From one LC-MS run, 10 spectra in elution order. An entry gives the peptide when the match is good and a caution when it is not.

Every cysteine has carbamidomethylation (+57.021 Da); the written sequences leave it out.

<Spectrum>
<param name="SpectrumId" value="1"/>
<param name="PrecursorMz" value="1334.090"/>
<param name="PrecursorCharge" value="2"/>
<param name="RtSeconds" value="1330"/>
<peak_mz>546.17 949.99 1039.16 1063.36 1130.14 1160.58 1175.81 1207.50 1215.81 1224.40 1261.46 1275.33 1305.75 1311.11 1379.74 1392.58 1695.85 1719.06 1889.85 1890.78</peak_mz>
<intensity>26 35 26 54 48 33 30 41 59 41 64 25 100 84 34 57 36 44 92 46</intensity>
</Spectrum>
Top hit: VHHSSDDGDLPDSQQDAEEDKQSK (prob. 90%)
Backbone bonds with an ion: 6 of 23
Peak labels: y11 (1305.75); y12 (1392.58); y17 (1889.85); y22(2+) (1215.81); b10 (1063.36); b11 (1160.58); b12 (1275.33); y17 isotope (1890.78)

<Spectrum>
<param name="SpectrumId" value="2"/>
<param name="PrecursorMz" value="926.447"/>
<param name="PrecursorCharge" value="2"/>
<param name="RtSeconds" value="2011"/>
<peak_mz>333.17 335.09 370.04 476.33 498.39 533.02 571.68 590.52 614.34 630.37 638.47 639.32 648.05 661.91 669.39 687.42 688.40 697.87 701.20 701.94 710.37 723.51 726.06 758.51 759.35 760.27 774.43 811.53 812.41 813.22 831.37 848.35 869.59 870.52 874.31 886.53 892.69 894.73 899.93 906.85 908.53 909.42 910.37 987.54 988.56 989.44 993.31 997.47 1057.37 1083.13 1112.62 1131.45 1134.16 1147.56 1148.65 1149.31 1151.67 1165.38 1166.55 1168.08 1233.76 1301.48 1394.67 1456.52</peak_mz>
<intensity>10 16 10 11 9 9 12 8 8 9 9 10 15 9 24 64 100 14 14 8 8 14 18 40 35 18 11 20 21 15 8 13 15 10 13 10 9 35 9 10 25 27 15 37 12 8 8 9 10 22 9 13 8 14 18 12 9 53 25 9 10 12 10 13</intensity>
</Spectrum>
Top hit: TQSAACVM(ox)TQAPGTVDAK (prob. 99%)
Backbone bonds with an ion: 7 of 17
Peak labels: y3 (333.17); y6 (590.52); y7 (687.42); y8 (758.51); y9 (886.53); y10 (987.54); y12 (1233.76); b11 (1165.38); y7-H2O (669.39); y13-H2O(2+) (688.40); b7-NH3 (701.20); b8-NH3 (848.35); b11-H2O (1147.56); b13-H2O (1301.48); y10 isotope (988.56); b11 isotope (1166.55)

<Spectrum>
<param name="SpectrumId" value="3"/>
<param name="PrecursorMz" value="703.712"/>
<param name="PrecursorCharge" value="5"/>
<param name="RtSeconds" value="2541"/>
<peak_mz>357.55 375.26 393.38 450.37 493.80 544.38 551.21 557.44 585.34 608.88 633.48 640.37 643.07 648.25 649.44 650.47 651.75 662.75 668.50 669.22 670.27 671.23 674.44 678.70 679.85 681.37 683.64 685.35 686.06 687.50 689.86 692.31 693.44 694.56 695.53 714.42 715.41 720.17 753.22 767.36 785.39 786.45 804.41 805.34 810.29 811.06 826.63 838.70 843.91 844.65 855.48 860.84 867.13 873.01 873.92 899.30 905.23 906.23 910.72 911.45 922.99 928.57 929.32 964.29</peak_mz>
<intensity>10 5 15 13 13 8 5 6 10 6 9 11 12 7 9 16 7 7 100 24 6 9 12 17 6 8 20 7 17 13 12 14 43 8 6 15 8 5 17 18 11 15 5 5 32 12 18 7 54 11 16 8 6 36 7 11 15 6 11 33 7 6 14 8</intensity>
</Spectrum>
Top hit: M(ox)KVPLEANSTEDEQDCFSDNTHNAHFYNGK (prob. 99%)
Backbone bonds with an ion: 9 of 29
Peak labels: y14(2+) (826.63); y20(3+) (810.29); y22(3+) (873.01); b3 (375.26); b5 (585.34); b6 (714.42); b7 (785.39); b7(2+) (393.38); b8 (899.30); b8(2+) (450.37); b9(2+) (493.80); b11(2+) (608.88); b7-H2O or y19(3+) (767.36); b6 isotope (715.41)

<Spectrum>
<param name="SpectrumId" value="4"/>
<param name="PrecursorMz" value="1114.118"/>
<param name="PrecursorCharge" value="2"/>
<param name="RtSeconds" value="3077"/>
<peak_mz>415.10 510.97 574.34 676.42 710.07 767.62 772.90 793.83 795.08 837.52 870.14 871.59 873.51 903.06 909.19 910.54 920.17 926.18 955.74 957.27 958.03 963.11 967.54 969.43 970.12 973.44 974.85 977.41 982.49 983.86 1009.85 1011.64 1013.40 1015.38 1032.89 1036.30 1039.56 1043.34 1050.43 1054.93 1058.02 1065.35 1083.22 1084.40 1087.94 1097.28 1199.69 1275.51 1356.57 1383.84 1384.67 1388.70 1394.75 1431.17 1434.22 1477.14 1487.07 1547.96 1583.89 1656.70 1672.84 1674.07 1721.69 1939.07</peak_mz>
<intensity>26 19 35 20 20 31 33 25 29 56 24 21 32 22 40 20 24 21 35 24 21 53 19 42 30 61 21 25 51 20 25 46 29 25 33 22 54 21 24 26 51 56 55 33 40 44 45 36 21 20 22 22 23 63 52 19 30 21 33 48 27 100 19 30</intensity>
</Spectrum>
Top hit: AELGLAPSTLFKKPEAPADSGK (prob. 60%)
Peak labels: y6 (574.34); y9 (871.59); y16 (1672.84); b13 (1356.57); y18-H2O(2+) (920.17)

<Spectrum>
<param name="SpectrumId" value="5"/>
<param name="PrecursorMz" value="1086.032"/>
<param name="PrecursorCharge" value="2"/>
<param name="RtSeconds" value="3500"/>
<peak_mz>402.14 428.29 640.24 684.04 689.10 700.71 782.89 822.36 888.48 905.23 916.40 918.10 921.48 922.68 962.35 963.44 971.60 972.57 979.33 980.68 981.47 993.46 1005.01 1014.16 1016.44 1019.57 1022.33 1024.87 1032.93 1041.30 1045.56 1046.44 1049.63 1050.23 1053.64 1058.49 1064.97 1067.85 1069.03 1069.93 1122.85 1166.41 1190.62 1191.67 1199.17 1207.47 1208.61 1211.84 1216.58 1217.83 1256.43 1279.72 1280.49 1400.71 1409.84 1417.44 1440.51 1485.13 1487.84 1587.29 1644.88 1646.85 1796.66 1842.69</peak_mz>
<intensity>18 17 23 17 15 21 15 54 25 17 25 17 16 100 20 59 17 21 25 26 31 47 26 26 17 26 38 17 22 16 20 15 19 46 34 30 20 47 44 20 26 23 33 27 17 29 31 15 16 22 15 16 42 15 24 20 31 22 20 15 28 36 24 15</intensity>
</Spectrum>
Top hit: NTIPVTHEAPMPGDLFM(ox)ER (prob. 70%); else NTIPVTHEAPM(ox)PGDLFMER (prob. 15%)
Peak labels (first sequence): y10 (1208.61); y11 (1279.72); y14 (1646.85); b9 (963.44)

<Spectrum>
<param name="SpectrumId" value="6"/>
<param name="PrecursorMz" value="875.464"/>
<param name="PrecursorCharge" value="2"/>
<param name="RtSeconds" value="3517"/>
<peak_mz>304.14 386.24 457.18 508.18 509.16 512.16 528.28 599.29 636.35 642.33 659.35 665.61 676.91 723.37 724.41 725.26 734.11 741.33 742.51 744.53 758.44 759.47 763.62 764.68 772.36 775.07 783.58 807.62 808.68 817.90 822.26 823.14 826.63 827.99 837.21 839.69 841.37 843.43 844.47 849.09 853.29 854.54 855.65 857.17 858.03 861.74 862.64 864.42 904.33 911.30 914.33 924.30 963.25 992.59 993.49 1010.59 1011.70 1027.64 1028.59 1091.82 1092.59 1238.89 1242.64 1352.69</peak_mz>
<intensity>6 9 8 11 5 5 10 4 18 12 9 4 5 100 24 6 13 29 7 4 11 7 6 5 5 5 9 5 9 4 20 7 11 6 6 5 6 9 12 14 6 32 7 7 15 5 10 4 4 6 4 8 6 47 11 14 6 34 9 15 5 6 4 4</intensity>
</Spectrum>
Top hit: ALVNNM(ox)VIGVSQGFER (prob. 99%)
Backbone bonds with an ion: 9 of 15
Peak labels: y2 (304.14); y4 (508.18); y5 (636.35); y6 (723.37); y9 (992.59); y12 (1352.69); y12(2+) (676.91); y13(2+) (734.11); y14(2+) (783.58); b6 (659.35); b7 (758.44); b10 (1027.64); b12 (1242.64); b6-NH3 (642.33); b7-NH3 (741.33); b8-NH3 (854.54); b10-NH3 (1010.59); y4 isotope (509.16); y6 isotope (724.41); b7-NH3 isotope (742.51); b8-NH3 isotope (855.65); y9 isotope (993.49); b10-NH3 isotope (1011.70); b10 isotope (1028.59)

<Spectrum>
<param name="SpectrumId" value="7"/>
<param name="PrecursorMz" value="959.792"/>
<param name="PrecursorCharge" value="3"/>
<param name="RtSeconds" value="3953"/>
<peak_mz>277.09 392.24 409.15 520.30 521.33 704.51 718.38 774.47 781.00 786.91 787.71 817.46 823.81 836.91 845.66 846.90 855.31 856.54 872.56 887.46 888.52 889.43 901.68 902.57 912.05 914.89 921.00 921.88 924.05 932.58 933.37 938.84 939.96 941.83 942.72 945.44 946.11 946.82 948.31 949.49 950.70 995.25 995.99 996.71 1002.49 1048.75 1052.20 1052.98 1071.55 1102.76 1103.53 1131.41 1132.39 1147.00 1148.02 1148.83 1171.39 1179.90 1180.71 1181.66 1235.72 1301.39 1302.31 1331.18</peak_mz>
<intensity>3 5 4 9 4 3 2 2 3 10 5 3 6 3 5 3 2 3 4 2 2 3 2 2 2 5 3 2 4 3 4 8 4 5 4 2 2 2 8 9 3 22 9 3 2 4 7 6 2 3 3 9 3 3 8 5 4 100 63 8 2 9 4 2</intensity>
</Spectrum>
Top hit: FEDQPGTNPEELIGAAHAGCFSM(ox)ALAK (prob. 90%)
Backbone bonds with an ion: 9 of 26
Peak labels: y10 (1071.55); y14(2+) (704.51); y16(2+) (817.46); y19(2+) (995.25); y20(2+) (1052.20); y21(2+) (1102.76); y22(2+) (1131.41); y23(2+) (1179.90); y23(3+) (786.91); y25(2+) (1301.39); b2 (277.09); b4 (520.30); b8 (889.43); b4 isotope (521.33)

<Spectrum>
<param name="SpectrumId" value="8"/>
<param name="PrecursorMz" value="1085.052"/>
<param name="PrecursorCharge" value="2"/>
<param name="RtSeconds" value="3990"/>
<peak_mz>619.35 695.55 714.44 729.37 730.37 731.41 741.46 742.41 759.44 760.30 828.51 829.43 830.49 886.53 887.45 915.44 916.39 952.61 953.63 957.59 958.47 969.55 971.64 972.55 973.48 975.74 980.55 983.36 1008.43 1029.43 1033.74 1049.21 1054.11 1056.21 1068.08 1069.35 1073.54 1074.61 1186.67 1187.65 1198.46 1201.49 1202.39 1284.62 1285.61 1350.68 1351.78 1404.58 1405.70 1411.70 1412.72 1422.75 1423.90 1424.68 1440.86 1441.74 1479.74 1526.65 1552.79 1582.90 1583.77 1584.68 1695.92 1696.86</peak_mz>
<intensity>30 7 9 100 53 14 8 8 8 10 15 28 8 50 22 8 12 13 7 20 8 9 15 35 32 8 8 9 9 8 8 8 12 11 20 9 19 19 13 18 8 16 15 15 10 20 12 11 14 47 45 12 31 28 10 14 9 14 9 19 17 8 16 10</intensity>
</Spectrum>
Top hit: AAGYTNIEYLTGSVPEDQLK (prob. 90%)
Backbone bonds with an ion: 6 of 19
Peak labels: y6 (729.37); y7 (828.51); y8 (915.44); y9 (972.55); y10 (1073.54); y11 (1186.67); b9 (983.36); b14 (1440.86); b14-H2O (1422.75); y6 isotope (730.37)

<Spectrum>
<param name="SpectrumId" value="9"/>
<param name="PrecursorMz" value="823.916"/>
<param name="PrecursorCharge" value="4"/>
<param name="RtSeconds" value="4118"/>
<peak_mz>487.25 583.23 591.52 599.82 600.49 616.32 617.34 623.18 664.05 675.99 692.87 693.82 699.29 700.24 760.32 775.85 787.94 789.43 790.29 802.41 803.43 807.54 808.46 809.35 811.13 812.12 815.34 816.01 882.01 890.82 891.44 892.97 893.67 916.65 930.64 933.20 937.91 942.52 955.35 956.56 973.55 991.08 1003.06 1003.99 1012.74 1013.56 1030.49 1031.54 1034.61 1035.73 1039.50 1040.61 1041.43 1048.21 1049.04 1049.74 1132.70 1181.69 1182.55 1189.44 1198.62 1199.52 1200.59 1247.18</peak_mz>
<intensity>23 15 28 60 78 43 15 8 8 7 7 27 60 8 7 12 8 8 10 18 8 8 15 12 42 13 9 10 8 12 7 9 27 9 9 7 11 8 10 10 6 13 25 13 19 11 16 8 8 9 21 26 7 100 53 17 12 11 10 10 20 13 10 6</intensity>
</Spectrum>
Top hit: EVHVDDLPPELLSHAQENAPANNWEQALR (prob. 90%)
Backbone bonds with an ion: 8 of 28
Peak labels: y4 (487.25); y5 (616.32); y6 (802.41); y8 (1030.49); y10 (1198.62); y10(2+) (599.82); b7 (808.46); b16(2+) (891.44); b18(2+) (1012.74); b19(2+) (1048.21); b19(3+) (699.29); b16-H2O(2+) (882.01); y5 isotope (617.34); y6 isotope (803.43); y8 isotope (1031.54); y10 isotope (1199.52)

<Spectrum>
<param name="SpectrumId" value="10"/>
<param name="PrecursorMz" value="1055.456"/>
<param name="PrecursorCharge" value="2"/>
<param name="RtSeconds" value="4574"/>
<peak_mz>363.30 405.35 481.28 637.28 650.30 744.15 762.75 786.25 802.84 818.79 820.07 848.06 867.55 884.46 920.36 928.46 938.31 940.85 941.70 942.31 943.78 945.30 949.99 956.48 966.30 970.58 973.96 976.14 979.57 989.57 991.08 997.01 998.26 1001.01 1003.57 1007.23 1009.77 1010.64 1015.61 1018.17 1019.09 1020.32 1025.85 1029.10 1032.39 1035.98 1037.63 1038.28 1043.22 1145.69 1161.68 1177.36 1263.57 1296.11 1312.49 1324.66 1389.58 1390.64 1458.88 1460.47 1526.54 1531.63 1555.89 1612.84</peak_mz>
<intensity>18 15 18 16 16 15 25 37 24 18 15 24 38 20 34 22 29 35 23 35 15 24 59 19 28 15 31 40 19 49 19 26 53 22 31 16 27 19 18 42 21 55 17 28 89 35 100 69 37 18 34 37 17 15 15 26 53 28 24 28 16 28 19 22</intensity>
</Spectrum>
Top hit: (pyro)-QNASTGDEFVEEVAASEASEG (prob. 90%)
Backbone bonds with an ion: 8 of 20
Peak labels: y4 (363.30); y7 (650.30); y12 (1177.36); y13 (1324.66); b8 (786.25); b10 (1032.39); b11 (1161.68); b13 (1389.58); b14 (1460.47); b15 (1531.63); b13 isotope (1390.64)

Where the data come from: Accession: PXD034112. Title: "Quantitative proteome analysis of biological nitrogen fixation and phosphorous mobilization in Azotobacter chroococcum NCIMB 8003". Label-free quantitative proteomics of the free-living diazotroph Azotobacter chroococcum grown under nitrogen-fixing (diazotrophic) and/or phosphorus-mobilizing conditions. Cells were sampled at matched growth and consumption rates to compare proteome changes between conditions. The dataset was later reanalysed to test how statistical methods affect functional enrichment. Sample conditions: organism: Azotobacter chroococcum; strain: NCIMB 8003; material: cells. The digestion used trypsin. Fragmentation: CID; instrument: Orbitrap Fusion. Fragment m/z values are accurate only to about 0.5.